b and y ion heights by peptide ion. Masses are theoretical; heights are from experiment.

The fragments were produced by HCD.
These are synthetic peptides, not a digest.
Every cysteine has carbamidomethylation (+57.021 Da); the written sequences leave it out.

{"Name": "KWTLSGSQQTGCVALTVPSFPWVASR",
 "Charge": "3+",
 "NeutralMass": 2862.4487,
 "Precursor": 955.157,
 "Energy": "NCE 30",
 "ms2": {"175.119": [1, "y1"], "333.188": [2, "y3"], "523.775": [4, "y9²⁺"], "529.313": [2, "b4"], "616.345": [2, "b5"], "667.812": [4, "b12²⁺"], "715.389": [11, "y6"], "717.346": [2, "b13²⁺"], "752.864": [4, "b14²⁺"], "859.930": [2, "b16²⁺"], "862.457": [3, "y7"], "888.457": [1, "b8"], "949.489": [3, "y8"], "1016.516": [3, "b9"], "1046.542": [100, "y9"], "1117.564": [2, "b10"], "1145.610": [10, "y10"], "1174.585": [2, "b11"], "1246.658": [11, "y11"], "1359.742": [4, "y12"], "1433.684": [1, "b13"], "1504.721": [1, "b14"]}}

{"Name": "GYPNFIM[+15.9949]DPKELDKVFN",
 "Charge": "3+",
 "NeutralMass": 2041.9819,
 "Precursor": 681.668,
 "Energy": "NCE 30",
 "ms2": {"133.061": [11, "y1"], "221.092": [9, "b2"], "280.129": [22, "y2"], "318.145": [1, "b3"], "379.198": [2, "y3"], "496.774": [6, "y8²⁺"], "507.293": [3, "y4"], "545.301": [100, "y9²⁺"], "622.320": [4, "y5"], "676.332": [10, "y11²⁺"], "692.340": [1, "b6"], "732.874": [10, "y12²⁺"], "806.408": [18, "y13²⁺"], "863.429": [16, "y14²⁺"], "864.446": [16, "y7"], "911.956": [24, "y15²⁺"], "992.541": [2, "y8"], "1089.594": [8, "y9"], "1204.621": [2, "y10"], "1351.656": [1, "y11"]}}

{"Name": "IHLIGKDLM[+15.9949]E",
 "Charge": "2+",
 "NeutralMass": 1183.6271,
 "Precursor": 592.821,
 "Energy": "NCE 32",
 "ms2": {"148.060": [6, "y1"], "251.150": [100, "b2"], "295.096": [10, "y2"], "364.234": [43, "b3"], "389.235": [2, "b7²⁺"], "408.180": [7, "y3"], "445.777": [2, "b8²⁺"], "477.318": [5, "b4"], "519.294": [2, "b9²⁺"], "523.207": [2, "y4"], "536.279": [39, "y9²⁺"], "651.302": [4, "y5"], "708.323": [30, "y6"], "777.462": [5, "b7"], "821.407": [40, "y7"], "890.546": [3, "b8"], "934.491": [53, "y8"]}}

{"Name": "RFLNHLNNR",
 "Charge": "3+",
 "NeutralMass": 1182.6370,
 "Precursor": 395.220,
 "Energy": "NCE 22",
 "ms2": {"175.119": [8, "y1"], "258.648": [3, "y4²⁺"], "289.162": [5, "y2"], "304.177": [3, "b2"], "327.178": [25, "y5²⁺"], "334.685": [72, "b5²⁺"], "384.199": [13, "y6²⁺"], "391.227": [25, "b6²⁺"], "403.205": [100, "y3"], "417.261": [7, "b3"], "440.741": [1, "y7²⁺"], "448.248": [7, "b7²⁺"], "505.270": [5, "b8²⁺"], "514.275": [10, "y8²⁺"], "516.289": [78, "y4"], "531.304": [61, "b4"], "653.348": [5, "y5"], "668.363": [25, "b5"]}}

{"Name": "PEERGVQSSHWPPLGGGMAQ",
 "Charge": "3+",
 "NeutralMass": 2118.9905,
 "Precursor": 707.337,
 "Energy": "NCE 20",
 "ms2": {"147.076": [39, "y1"], "218.114": [31, "y2"], "349.154": [2, "y3"], "406.175": [2, "y4"], "520.218": [4, "y6"], "554.263": [4, "b10²⁺"], "633.302": [2, "y7"], "647.302": [13, "b11²⁺"], "668.336": [5, "b6"], "695.829": [4, "b12²⁺"], "800.897": [15, "b14²⁺"], "827.408": [11, "y9"], "829.408": [6, "b15²⁺"], "857.918": [6, "b16²⁺"], "886.429": [50, "b17²⁺"], "947.455": [3, "y18²⁺"], "951.949": [85, "b18²⁺"], "987.468": [100, "b19²⁺"], "1107.518": [2, "b10"], "1293.597": [6, "b11"]}}

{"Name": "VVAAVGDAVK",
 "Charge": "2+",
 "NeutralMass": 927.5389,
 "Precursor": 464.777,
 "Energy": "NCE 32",
 "ms2": {"147.113": [6, "y1"], "199.144": [42, "b2"], "246.181": [6, "y2"], "270.181": [12, "b3"], "294.671": [1, "y6²⁺"], "317.218": [11, "y3"], "341.218": [5, "b4"], "432.245": [3, "y4"], "489.267": [23, "y5"], "588.335": [22, "y6"], "612.335": [1, "b7"], "659.372": [24, "y7"], "730.409": [100, "y8"], "829.478": [9, "y9"]}}

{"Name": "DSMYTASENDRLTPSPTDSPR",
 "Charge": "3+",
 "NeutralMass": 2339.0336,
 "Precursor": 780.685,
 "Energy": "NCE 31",
 "ms2": {"175.119": [6, "y1"], "203.066": [14, "b2"], "272.172": [5, "y2"], "334.107": [19, "b3"], "336.669": [6, "y6²⁺"], "359.204": [38, "y3"], "380.185": [3, "y7²⁺"], "428.712": [8, "y8²⁺"], "479.235": [2, "y9²⁺"], "497.170": [5, "b4"], "598.218": [3, "b5"], "613.828": [15, "y11²⁺"], "671.341": [3, "y12²⁺"], "672.331": [14, "y6"], "728.363": [11, "y13²⁺"], "759.363": [7, "y7"], "792.884": [11, "y14²⁺"], "836.400": [53, "y15²⁺"], "856.416": [48, "y8"], "871.919": [61, "y16²⁺"], "922.443": [100, "y17²⁺"], "957.464": [6, "y9"], "1003.974": [62, "y18²⁺"], "1069.495": [10, "y19²⁺"], "1484.632": [3, "b13"]}}

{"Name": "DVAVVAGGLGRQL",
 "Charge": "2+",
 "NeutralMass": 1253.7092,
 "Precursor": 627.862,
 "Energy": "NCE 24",
 "ms2": {"132.102": [1, "y1"], "215.103": [26, "b2"], "260.160": [9, "y2"], "286.140": [99, "b3"], "350.709": [1, "y7²⁺"], "385.208": [100, "b4"], "416.262": [9, "y3"], "435.761": [5, "y9²⁺"], "473.283": [30, "y4"], "484.277": [40, "b5"], "485.296": [10, "y10²⁺"], "498.285": [5, "b11²⁺"], "520.814": [6, "y11²⁺"], "555.314": [23, "b6"], "562.315": [3, "b12²⁺"], "586.367": [7, "y5"], "612.335": [7, "b7"], "643.389": [19, "y6"], "669.357": [6, "b8"], "700.410": [62, "y7"], "771.447": [59, "y8"], "782.441": [4, "b9"], "839.462": [2, "b10"], "870.516": [52, "y9"], "969.584": [8, "y10"], "995.563": [9, "b11"], "1040.621": [6, "y11"], "1123.622": [1, "b12"]}}

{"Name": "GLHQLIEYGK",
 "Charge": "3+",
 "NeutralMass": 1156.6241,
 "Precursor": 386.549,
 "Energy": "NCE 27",
 "ms2": {"147.113": [29, "y1"], "171.113": [7, "b2"], "204.134": [72, "y2"], "275.161": [8, "b5²⁺"], "308.172": [11, "b3"], "367.198": [60, "y3"], "436.230": [52, "b4"], "494.267": [8, "y8²⁺"], "496.240": [92, "y4"], "549.314": [100, "b5"], "609.324": [15, "y5"], "662.398": [8, "b6"]}}

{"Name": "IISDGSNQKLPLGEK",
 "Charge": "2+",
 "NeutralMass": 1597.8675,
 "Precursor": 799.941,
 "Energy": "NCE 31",
 "ms2": {"147.113": [13, "y1"], "227.175": [28, "b2"], "276.155": [5, "y2"], "314.207": [5, "b3"], "333.177": [32, "y3"], "429.234": [3, "b4"], "446.261": [8, "y4"], "486.256": [1, "b5"], "513.801": [3, "y9²⁺"], "543.314": [100, "y5"], "557.317": [2, "y10²⁺"], "573.288": [1, "b6"], "577.314": [4, "b11²⁺"], "585.828": [25, "y11²⁺"], "643.341": [9, "y12²⁺"], "656.398": [28, "y6"], "686.857": [55, "y13²⁺"], "743.399": [20, "y14²⁺"], "784.493": [14, "y7"], "815.389": [4, "b8"], "912.551": [5, "y8"], "943.484": [8, "b9"], "1026.594": [7, "y9"], "1056.568": [19, "b10"], "1113.626": [4, "y10"], "1153.621": [3, "b11"], "1170.648": [10, "y11"], "1266.705": [3, "b12"], "1285.675": [4, "y12"], "1323.727": [1, "b13"], "1372.707": [29, "y13"], "1452.769": [1, "b14"], "1485.791": [1, "y14"]}}

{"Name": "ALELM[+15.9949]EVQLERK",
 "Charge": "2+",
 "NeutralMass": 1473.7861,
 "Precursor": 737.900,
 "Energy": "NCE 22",
 "ms2": {"147.113": [10, "y1"], "185.128": [33, "b2"], "303.214": [64, "y2"], "314.171": [41, "b3"], "427.255": [17, "b4"], "432.257": [18, "y3"], "524.776": [15, "y8²⁺"], "545.341": [28, "y4"], "574.291": [10, "b5"], "581.318": [77, "y9²⁺"], "645.840": [100, "y10²⁺"], "664.848": [32, "b11²⁺"], "673.399": [43, "y5"], "702.382": [15, "y11²⁺"], "703.333": [19, "b6"], "772.468": [34, "y6"], "802.401": [20, "b7"], "901.510": [28, "y7"], "930.460": [16, "b8"], "1043.544": [11, "b9"], "1048.546": [39, "y8"], "1161.630": [21, "y9"], "1172.587": [25, "b10"], "1290.672": [11, "y10"], "1328.688": [9, "b11"]}}

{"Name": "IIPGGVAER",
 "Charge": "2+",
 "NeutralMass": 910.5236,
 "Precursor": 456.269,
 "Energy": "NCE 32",
 "ms2": {"175.119": [8, "y1"], "227.175": [8, "b2"], "294.659": [1, "y6²⁺"], "304.162": [1, "y2"], "343.185": [100, "y7²⁺"], "375.199": [8, "y3"], "399.727": [1, "y8²⁺"], "474.267": [2, "y4"], "531.289": [19, "y5"], "588.310": [69, "y6"], "685.363": [92, "y7"], "798.447": [1, "y8"]}}

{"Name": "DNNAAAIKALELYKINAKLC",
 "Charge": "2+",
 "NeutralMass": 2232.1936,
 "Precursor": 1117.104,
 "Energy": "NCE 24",
 "ms2": {"179.048": [3, "y1"], "415.157": [4, "b4"], "420.228": [8, "y3"], "486.194": [3, "b5"], "491.265": [5, "y4"], "557.231": [6, "b6"], "605.308": [10, "y5"], "670.315": [8, "b7"], "718.392": [8, "y6"], "718.403": [8, "y12²⁺"], "846.487": [7, "y7"], "869.448": [7, "b9"], "910.029": [3, "y16²⁺"], "945.548": [4, "y17²⁺"], "971.541": [61, "b18²⁺"], "982.532": [5, "b10"], "1002.569": [5, "y18²⁺"], "1009.550": [8, "y8"], "1028.083": [100, "b19²⁺"], "1059.591": [27, "y19²⁺"], "1122.634": [9, "y9"], "1224.658": [5, "b12"], "1251.677": [5, "y10"], "1387.722": [7, "b13"], "1435.798": [9, "y12"], "1515.817": [5, "b14"], "1563.893": [8, "y13"], "1628.901": [7, "b15"], "1813.981": [5, "b17"]}}